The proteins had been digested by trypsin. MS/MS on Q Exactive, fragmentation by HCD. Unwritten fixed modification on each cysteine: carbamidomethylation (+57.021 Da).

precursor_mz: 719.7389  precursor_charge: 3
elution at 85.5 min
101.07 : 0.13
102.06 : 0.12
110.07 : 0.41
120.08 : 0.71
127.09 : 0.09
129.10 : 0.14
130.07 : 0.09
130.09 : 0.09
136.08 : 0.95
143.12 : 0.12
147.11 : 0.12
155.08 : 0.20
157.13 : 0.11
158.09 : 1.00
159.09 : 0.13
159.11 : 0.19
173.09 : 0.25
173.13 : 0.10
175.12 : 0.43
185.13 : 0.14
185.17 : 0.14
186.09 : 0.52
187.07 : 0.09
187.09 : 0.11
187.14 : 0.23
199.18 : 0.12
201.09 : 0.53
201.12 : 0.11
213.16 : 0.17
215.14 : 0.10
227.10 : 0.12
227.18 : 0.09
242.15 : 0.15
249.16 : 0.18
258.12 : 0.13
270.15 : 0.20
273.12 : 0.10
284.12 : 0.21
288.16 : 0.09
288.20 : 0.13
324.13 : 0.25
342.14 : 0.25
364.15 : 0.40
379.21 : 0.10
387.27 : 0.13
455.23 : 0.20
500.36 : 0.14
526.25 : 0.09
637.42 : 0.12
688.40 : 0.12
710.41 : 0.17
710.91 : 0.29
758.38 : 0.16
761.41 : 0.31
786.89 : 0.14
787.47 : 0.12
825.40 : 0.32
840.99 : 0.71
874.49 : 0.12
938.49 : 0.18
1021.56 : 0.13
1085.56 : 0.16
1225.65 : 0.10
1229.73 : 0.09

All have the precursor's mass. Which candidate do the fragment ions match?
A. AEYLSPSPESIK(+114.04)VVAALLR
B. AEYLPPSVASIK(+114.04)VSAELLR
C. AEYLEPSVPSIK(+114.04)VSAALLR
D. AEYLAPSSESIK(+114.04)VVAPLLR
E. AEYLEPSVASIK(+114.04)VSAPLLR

Answer: B (AEYLPPSVASIK(+114.04)VSAELLR). Count the b and y ions that match: 6 for A, 9 for B, 5 for C, 5 for D and 5 for E.

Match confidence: confident
Marked peaks: y1-NH3 158.09; imm Y 136.08; y15^2+ 840.99; b2 201.09; y1 175.12; b3 364.15; a2 173.09; b7 758.38; y2 288.20; y6 688.40; imm E 102.06; y7 787.47; y10 1229.73